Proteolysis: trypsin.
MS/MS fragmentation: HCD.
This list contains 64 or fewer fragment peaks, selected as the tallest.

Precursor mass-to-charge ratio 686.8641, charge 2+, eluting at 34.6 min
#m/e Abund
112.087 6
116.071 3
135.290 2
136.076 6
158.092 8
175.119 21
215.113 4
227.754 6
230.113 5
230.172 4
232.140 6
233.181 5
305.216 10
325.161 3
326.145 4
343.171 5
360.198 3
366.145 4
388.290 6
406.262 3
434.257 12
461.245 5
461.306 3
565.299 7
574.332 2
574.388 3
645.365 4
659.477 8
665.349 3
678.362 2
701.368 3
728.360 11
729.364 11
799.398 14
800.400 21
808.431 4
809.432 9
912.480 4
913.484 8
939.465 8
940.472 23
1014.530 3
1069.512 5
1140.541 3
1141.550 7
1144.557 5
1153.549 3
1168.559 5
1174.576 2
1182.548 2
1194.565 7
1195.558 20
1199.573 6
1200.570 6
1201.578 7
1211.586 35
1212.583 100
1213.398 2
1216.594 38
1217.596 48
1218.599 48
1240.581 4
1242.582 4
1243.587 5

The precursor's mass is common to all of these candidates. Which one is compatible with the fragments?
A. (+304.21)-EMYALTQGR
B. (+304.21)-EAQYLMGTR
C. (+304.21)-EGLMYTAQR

Option A, (+304.21)-EMYALTQGR. b and y ions that find a matching peak: 13 for A, 3 for B and 3 for C.

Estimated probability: 99%
Fragment matches:
| m/z | ion |
|---|---|
| 175.119 | y1 |
| 232.140 | y2 |
| 360.198 | y3 |
| 461.245 | y4 |
| 574.332 | y5 |
| 645.365 | y6 |
| 808.431 | y7 |
| 939.465 | y8 |
| 434.257 | b1 |
| 565.299 | b2 |
| 728.360 | b3 |
| 799.398 | b4 |
| 912.480 | b5 |
| 158.092 | y1-17 |
| 215.113 | y2-17 |
| 343.171 | y3-17 |
| 406.262 | a1 |
| 366.145 | int(MYA) |
| 112.087 | R-17 immonium |
| 136.076 | Y immonium |
| 305.216 | cleaved tag |